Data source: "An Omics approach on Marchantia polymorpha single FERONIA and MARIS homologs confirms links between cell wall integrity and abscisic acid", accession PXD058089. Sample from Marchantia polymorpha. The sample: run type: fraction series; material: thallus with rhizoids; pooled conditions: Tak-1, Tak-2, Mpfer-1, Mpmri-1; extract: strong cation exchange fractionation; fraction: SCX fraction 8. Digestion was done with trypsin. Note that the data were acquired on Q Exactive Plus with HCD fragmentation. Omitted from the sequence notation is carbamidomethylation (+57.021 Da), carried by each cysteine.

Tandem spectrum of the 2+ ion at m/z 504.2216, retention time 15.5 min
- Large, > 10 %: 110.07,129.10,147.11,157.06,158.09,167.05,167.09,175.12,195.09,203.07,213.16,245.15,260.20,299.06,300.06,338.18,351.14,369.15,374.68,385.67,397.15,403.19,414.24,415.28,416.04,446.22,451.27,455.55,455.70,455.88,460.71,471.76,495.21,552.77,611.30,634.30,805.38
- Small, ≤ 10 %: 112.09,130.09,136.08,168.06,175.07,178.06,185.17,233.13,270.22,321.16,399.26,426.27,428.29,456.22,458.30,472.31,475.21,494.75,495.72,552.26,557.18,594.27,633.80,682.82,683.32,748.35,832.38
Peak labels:
y1+: 175.12
y2+: 338.18
y3+: 451.27
y4+: 611.30
y5+: 748.35
y5++: 374.68
y6+: 805.38
y6++: 403.19
y7++: 460.71
b2+: 203.07
b4+: 397.15
b5+: 557.18
y1-NH3+: 158.09
y2-NH3+: 321.16
y4-NH3+: 594.27
a2+: 175.07
a4+: 369.15
int GH-CO: 167.09
int GH: 195.09
imm. H: 110.07
imm. R-NH3: 112.09
imm. Y: 136.08
Interpretation: SDGHCLYR
P(correct): 99%
Lower-ranked matches: none
Modified residues: only the fixed ones
Chemical formula: C41H62N14O14S
Calculated monoisotopic mass: 1006.4291 Da
Explained intensity: 49%
Organism: Marchantia polymorpha
Measured neutral mass: 1006.429 Da
Order not fixed by the main ion series: none